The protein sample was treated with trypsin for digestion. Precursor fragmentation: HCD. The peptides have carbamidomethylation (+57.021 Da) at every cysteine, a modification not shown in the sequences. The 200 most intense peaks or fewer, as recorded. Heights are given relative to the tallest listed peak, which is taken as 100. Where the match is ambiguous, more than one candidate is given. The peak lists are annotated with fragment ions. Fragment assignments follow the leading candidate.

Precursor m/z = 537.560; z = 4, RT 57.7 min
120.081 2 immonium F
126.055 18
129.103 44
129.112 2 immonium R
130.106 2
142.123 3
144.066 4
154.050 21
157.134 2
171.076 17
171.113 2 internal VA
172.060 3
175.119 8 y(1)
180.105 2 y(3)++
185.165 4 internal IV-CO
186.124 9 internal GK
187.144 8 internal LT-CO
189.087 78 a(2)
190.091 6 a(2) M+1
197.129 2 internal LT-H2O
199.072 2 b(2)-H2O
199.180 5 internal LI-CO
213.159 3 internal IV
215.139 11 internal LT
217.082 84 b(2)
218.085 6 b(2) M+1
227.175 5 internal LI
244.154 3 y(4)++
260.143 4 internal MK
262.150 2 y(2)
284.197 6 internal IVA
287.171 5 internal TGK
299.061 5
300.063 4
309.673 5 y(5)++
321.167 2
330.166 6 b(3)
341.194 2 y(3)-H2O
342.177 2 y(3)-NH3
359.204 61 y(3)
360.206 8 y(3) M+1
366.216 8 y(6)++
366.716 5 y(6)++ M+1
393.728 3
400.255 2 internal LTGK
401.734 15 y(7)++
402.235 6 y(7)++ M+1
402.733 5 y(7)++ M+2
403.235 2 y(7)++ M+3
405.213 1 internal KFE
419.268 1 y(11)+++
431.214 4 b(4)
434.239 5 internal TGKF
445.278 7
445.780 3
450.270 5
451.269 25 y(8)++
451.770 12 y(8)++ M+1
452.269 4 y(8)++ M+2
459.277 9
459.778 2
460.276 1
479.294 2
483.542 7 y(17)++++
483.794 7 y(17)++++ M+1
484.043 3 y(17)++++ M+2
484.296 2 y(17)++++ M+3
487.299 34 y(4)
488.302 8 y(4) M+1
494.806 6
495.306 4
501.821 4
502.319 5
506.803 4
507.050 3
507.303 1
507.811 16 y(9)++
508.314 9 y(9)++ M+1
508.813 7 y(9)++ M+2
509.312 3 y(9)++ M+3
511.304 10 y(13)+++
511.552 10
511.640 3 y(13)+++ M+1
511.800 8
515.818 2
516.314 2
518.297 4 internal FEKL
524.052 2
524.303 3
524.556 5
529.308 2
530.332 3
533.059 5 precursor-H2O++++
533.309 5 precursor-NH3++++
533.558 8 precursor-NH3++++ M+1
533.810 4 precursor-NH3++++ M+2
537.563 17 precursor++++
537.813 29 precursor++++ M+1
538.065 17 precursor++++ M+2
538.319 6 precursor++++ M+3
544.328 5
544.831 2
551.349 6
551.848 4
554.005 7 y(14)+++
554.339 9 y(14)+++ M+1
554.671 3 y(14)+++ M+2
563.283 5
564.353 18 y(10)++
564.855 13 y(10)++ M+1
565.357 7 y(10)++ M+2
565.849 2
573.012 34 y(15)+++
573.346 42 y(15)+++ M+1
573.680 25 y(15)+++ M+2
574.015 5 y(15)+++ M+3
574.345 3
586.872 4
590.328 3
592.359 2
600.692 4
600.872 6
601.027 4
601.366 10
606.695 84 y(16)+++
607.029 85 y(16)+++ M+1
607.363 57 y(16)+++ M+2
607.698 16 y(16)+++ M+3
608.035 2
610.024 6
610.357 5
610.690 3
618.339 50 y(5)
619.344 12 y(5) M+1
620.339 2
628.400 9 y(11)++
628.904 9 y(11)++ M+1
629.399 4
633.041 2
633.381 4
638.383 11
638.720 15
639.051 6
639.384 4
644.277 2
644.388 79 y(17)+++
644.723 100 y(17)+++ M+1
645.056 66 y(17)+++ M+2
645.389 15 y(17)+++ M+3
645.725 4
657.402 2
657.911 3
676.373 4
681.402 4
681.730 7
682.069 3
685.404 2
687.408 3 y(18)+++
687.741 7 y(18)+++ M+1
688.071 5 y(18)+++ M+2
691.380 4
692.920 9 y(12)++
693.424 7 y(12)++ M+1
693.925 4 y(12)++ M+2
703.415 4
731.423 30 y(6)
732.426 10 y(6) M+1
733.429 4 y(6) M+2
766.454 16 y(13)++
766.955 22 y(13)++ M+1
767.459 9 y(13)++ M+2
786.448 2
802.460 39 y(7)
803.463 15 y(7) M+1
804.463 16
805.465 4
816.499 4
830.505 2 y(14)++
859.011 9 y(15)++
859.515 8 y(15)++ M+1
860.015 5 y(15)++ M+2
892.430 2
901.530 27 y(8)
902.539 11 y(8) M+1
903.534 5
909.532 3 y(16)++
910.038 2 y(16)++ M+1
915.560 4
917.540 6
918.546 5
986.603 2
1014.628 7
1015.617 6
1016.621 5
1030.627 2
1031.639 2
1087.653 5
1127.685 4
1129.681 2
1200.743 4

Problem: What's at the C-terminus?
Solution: It is arginine (R).

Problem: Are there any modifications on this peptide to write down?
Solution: No modification to report.

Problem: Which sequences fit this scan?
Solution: SELTGKFEKLIVALMKPSR (0.99)